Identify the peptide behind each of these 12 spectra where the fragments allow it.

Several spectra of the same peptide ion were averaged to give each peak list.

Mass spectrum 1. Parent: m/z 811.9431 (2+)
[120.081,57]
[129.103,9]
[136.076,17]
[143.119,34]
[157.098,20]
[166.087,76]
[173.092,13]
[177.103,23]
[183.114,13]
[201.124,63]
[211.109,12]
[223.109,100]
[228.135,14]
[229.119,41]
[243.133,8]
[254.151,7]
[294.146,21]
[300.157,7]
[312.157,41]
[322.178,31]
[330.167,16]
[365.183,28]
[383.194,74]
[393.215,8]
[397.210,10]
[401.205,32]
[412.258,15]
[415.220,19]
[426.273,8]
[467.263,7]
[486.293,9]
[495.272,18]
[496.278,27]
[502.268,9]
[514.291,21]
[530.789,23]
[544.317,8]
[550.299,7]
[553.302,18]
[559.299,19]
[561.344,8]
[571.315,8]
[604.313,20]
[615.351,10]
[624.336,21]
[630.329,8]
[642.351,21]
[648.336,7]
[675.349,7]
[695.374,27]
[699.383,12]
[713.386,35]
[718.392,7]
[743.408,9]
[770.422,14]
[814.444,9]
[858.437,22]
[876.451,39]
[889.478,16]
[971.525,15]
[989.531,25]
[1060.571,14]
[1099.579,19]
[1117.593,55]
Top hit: EVTALGAAYLAGLAVGF - 99%
Matched peaks:
  120.081 immonium F
  129.103 internal VG-CO
  136.076 immonium Y
  157.098 internal VG
  166.087 y1
  173.092 internal TA
  201.124 a2
  211.109 b2-H2O
  223.109 y2
  228.135 internal AVG
  229.119 b2
  312.157 b3-H2O
  322.178 y3
  330.167 b3
  383.194 b4-H2O
  393.215 y4
  401.205 b4
  486.293 a5
  496.278 b5-H2O
  514.291 b5
  553.302 b6-H2O
  571.315 b6
  624.336 b7-H2O
  642.351 b7
  695.374 b8-H2O
  713.386 b8
  858.437 b9-H2O
  876.451 b9
  971.525 b10-H2O
  989.531 b10
  1060.571 b11
  1099.579 b12-H2O
  1117.593 b12

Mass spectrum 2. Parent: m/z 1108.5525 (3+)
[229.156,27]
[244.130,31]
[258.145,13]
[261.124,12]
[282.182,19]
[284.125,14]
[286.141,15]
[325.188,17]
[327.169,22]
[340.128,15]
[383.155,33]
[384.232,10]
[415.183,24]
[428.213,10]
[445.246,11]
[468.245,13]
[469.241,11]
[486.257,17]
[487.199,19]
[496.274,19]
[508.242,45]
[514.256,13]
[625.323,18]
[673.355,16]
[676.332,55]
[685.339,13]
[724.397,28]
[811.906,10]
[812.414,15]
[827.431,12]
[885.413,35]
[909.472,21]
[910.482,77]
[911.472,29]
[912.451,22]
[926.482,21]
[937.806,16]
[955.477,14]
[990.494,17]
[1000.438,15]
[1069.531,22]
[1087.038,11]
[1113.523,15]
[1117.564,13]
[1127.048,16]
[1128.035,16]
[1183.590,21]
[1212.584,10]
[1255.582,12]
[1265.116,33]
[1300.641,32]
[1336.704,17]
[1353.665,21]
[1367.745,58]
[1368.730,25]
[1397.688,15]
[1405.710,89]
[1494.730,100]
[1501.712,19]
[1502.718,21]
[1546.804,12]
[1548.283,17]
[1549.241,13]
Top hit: EVN(deam)GLPLAYLDSAASAQKPGQVIDAEAEFYR - 99%
Matched peaks:
  282.182 internal PLA
  286.141 internal N(deam)GL
  383.155 b4-H2O
  445.246 internal PLAY
  486.257 a5
  514.256 b5
  673.355 internal PLAYLD
  685.339 y5
  724.397 b7
  811.906 y14 2+
  812.414 y14 2+ isotope
  885.413 y7
  911.472 y16 2+
  955.477 b19-NH3 2+
  990.494 y18 2+
  1000.438 y8
  1069.531 y20 2+
  1113.523 y9
  1127.048 y21 2+
  1183.590 y22 2+
  1212.584 y10
  1265.116 y23 2+
  1300.641 y24 2+
  1397.688 y12
  1405.710 y26 2+
  1494.730 y13
  1502.718 b15
  1548.283 y29 2+

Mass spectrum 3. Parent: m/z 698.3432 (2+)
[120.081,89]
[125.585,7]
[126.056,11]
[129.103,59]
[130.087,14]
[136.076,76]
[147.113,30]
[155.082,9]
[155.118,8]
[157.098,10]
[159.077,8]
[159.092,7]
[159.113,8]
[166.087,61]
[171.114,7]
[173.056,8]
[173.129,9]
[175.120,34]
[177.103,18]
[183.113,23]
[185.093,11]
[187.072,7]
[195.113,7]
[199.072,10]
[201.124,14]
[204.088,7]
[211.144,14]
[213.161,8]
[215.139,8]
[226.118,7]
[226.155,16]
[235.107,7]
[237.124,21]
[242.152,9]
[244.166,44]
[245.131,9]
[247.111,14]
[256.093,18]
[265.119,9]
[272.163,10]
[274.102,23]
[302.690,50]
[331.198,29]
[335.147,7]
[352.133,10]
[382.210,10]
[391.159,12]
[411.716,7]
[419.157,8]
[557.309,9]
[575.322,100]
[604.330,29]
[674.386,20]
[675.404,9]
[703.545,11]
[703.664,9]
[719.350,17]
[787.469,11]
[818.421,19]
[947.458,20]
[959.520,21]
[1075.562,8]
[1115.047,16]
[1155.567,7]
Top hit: GDTYGN(deam)LVPFSPK - 99%
Matched peaks:
  120.081 immonium F
  129.103 y1-H2O
  130.087 y1-NH3
  136.076 immonium Y
  147.113 y1
  157.098 internal SP-CO
  173.056 b2
  185.093 internal SP
  213.161 internal LV
  226.155 y2-H2O
  235.107 internal FS
  237.124 internal TY-CO
  244.166 y2
  245.131 internal PF
  247.111 internal TY-H2O
  256.093 b3-H2O
  265.119 internal TY
  274.102 b3
  331.198 y3
  419.157 b4-H2O
  557.309 y5-H2O
  575.322 y5
  674.386 y6
  787.469 y7
  959.520 y9

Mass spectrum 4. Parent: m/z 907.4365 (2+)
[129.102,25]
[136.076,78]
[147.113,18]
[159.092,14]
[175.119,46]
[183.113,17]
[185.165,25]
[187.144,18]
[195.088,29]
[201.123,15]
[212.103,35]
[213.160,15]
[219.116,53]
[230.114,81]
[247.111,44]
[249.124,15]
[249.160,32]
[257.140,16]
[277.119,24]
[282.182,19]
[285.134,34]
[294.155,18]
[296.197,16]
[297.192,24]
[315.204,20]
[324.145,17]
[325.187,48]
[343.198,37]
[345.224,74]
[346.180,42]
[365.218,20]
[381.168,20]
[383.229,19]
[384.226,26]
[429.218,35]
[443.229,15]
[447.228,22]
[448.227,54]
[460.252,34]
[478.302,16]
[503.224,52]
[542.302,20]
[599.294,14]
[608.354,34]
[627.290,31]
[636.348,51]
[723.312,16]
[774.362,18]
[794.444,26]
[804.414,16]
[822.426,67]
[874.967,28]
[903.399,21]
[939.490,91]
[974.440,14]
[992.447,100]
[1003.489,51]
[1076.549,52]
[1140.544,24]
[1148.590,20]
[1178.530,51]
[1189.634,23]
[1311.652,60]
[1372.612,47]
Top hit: GATIVGHWPTAGYHFEA - 99%
Matched peaks:
  136.076 immonium Y
  159.092 immonium W
  212.103 b3-H2O
  230.114 b3
  294.155 internal VGH
  315.204 a4
  325.187 b4-H2O
  343.198 b4
  381.168 internal GHW
  503.224 y4
  608.354 a7
  627.290 internal PTAGYH
  636.348 b7
  723.312 y6
  794.444 a8
  804.414 b8-H2O
  822.426 b8
  974.440 y9-H2O
  992.447 y9
  1148.590 b12
  1178.530 y10
  1311.652 b13
  1372.612 y12

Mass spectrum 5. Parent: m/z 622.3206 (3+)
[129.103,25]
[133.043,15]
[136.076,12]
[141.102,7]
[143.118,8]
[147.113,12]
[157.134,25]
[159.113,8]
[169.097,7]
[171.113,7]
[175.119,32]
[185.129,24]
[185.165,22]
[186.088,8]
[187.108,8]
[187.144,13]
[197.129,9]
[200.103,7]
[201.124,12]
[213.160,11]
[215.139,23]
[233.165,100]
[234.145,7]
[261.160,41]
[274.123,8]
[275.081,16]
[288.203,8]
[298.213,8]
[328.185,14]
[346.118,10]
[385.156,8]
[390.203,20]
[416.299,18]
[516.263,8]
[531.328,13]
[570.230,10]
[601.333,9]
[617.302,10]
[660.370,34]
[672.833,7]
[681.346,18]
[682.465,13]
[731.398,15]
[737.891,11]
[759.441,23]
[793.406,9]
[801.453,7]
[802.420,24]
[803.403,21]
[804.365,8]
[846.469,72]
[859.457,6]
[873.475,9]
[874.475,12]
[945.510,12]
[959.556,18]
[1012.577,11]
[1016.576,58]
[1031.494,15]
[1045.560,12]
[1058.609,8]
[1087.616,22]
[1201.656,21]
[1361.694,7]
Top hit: FLELC(cam)N(deam)AGLSVEDIKR - 99%
Matched peaks:
  133.043 immonium C(cam)
  143.118 internal GL-CO
  159.113 internal SV-CO
  169.097 internal SV-H2O
  171.113 internal GL
  175.119 y1
  187.108 internal SV
  201.124 internal LS
  233.165 a2
  261.160 b2
  274.123 internal LC(cam)
  390.203 b3
  416.299 y3
  531.328 y4
  660.370 y5
  672.833 y12-H2O 2+
  759.441 y6
  846.469 y7
  959.556 y8
  1016.576 y9
  1087.616 y10

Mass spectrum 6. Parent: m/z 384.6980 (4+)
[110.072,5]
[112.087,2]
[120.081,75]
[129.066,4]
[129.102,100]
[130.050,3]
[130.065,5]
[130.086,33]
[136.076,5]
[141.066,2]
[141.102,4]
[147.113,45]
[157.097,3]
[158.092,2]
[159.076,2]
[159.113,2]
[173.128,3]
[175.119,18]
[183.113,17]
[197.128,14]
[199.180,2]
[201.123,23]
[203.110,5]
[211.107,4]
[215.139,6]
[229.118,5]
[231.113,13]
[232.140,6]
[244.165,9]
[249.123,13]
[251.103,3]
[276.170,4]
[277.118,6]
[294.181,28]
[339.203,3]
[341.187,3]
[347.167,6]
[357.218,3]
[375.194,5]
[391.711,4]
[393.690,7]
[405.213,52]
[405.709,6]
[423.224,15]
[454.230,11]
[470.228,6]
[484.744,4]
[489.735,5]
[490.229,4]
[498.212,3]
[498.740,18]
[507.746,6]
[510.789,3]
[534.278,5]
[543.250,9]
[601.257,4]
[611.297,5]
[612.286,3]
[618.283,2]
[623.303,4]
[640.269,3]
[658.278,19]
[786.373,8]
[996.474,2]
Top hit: EVKN(deam)AREEGVEFK - 99%
Matched peaks:
  112.087 immonium R-NH3
  120.081 immonium F
  129.102 y1-H2O
  130.086 y1-NH3
  147.113 y1
  157.097 internal GV
  201.123 a2
  203.110 y3-H2O 2+
  211.107 b2-H2O
  229.118 b2
  249.123 internal EF-CO
  276.170 y2-H2O
  277.118 internal EF
  294.181 y2
  339.203 b3-H2O
  341.187 b6-H2O 2+
  405.213 y3-H2O
  405.709 b7-H2O 2+
  423.224 y3
  454.230 b4-H2O
  470.228 b8-H2O 2+
  498.740 b9-H2O 2+
  507.746 b9 2+
  996.474 b9-H2O

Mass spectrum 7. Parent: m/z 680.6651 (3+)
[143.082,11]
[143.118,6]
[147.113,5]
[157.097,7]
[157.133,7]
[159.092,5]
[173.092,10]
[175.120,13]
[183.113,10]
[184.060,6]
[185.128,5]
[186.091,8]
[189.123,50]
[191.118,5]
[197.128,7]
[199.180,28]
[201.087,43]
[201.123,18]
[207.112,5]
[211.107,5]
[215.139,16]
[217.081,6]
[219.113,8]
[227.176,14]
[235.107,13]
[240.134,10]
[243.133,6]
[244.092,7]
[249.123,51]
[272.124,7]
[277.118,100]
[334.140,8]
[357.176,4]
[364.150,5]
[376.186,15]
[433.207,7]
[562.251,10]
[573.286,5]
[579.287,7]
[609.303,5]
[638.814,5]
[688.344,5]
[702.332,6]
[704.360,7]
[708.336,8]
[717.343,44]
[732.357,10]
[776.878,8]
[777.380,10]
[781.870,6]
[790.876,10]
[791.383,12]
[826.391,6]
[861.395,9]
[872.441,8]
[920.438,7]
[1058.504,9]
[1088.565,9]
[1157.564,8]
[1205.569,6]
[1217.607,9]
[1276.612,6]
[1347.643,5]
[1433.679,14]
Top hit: FEVGEGIEKVETDFAAEVA - 99%
Matched peaks:
  143.082 internal AA
  157.097 internal VG
  173.092 internal AE-CO
  189.123 y2
  191.118 internal FA-CO
  201.087 internal AE
  215.139 internal IE-CO
  217.081 internal TD
  219.113 internal FA
  243.133 internal IE
  244.092 internal GEG
  249.123 a2
  272.124 internal AAE
  277.118 b2
  334.140 internal DFA
  357.176 internal GEGI
  364.150 internal TDF
  376.186 b3
  433.207 b4
  562.251 b5
  609.303 b11 2+
  704.360 a7
  708.336 b13-H2O 2+
  717.343 b13 2+
  732.357 b7
  781.870 b14-H2O 2+
  790.876 b14 2+
  791.383 b14 2+ isotope
  826.391 b15 2+
  861.395 b8
  1088.565 b10
  1217.607 b11
  1433.679 b13

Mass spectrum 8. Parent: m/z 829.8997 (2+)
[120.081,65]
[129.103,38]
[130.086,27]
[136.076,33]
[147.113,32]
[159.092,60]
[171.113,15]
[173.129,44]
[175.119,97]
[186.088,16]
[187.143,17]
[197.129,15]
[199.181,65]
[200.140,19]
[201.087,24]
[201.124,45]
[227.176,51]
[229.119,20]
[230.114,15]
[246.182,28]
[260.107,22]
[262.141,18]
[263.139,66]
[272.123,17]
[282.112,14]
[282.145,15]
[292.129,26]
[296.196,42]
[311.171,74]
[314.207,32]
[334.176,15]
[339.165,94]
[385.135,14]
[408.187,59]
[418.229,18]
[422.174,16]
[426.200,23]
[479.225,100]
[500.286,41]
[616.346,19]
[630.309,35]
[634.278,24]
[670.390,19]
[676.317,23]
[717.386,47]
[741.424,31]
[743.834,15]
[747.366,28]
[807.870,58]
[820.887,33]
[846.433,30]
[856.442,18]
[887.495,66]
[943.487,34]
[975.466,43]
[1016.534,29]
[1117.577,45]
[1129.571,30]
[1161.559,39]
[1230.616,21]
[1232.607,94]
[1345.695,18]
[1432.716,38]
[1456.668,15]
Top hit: GGWQTWSDAGLPVER - 99%
Matched peaks:
  159.092 immonium W
  175.119 y1
  500.286 y4
  670.390 y6
  741.424 y7
  820.887 parent-H2O 2+
  856.442 y8
  943.487 y9
  1129.571 y10
  1230.616 y11

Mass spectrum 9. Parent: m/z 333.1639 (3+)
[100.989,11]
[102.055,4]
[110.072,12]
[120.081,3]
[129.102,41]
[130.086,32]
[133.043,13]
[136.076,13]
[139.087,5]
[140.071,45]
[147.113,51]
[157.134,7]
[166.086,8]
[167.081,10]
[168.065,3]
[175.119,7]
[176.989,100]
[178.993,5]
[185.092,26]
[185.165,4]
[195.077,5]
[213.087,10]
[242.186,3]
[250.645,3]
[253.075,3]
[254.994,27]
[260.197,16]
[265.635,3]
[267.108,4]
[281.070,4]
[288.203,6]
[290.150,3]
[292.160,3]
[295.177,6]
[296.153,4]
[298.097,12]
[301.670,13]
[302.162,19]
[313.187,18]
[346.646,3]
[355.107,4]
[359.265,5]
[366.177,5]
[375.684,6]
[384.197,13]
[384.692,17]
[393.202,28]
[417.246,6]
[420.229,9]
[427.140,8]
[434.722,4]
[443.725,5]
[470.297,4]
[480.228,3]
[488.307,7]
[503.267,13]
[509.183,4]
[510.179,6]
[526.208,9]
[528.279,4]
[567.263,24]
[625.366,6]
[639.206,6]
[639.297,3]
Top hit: E(pyro)TC(cam)HEVLK - 99%
Matched peaks:
  102.055 immonium E
  110.072 immonium H
  129.102 y1-H2O
  130.086 y1-NH3
  133.043 immonium C(cam)
  147.113 y1
  185.092 a2
  195.077 b2-H2O
  213.087 b2
  242.186 y2-H2O
  260.197 y2
  296.153 y7 3+
  313.187 y5 2+
  355.107 b3-H2O
  359.265 y3
  366.177 internal HEV
  384.197 y6-H2O 2+
  384.692 y6-NH3 2+
  393.202 y6 2+
  427.140 internal C(cam)HE
  434.722 y7-H2O 2+
  443.725 y7 2+
  470.297 y4-H2O
  488.307 y4
  510.179 b4
  526.208 internal C(cam)HEV
  625.366 y5

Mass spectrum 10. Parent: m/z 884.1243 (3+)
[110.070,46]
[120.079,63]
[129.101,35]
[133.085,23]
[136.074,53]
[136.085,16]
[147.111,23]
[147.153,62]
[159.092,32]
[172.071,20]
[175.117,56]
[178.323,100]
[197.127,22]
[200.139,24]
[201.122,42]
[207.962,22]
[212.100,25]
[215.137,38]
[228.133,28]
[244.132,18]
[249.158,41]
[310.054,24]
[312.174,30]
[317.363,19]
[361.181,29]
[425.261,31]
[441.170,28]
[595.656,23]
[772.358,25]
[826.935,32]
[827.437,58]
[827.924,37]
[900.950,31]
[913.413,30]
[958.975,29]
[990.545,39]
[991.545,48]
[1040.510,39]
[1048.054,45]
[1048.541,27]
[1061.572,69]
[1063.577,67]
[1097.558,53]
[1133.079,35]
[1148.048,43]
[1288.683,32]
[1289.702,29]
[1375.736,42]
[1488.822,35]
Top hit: GGGNTAVEEALYLSNIASEVHLIHR - 90%
Matched peaks:
  110.070 immonium H
  136.074 immonium Y
  172.071 b3
  175.117 y1
  312.174 y2
  425.261 y3
  441.170 b6-NH3
  990.545 y8
  991.545 y8 isotope
  1061.572 y9
  1288.683 y11
  1289.702 y11 isotope
  1375.736 y12
  1488.822 y13

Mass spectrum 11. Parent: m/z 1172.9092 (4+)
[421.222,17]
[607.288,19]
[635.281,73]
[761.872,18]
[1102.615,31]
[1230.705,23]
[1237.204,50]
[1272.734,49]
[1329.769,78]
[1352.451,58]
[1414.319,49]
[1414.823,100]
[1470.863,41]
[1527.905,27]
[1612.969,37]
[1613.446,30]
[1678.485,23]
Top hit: FGPFGEPVTVGFVMGLIIGILAGYDVKGVLQLAVKTAAVMLLMPR - 60%; else other - 40%
Matched peaks:
  607.288 a6
  635.281 b6
  1102.615 y10
  1230.705 y11
  1237.204 y23 2+
  1272.734 y24 2+
  1329.769 y12
  1414.319 y27 2+
  1414.823 y27 2+ isotope
  1470.863 y28 2+

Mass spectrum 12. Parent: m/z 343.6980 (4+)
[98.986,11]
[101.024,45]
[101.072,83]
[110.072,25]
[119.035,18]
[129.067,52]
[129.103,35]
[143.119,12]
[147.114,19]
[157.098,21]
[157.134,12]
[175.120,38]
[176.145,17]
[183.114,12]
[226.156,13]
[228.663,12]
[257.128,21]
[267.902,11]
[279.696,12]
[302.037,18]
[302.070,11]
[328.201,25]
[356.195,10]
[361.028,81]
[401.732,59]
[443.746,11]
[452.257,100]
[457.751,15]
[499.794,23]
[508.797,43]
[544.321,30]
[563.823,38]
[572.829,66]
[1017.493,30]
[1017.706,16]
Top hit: GAVGALTDEVKRR - 99%
Matched peaks:
  101.072 a2
  129.067 b2
  129.103 internal VG-CO
  157.098 internal VG
  175.120 y1
  279.696 y4 2+
  328.201 a5
  356.195 b5
  401.732 y6 2+
  443.746 y7-NH3 2+
  452.257 y7 2+
  499.794 y8-H2O 2+
  508.797 y8 2+
  544.321 y9 2+
  563.823 y10-H2O 2+
  572.829 y10 2+

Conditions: The sample under study is from Escherichia coli. Fragmentation was carried out by HCD.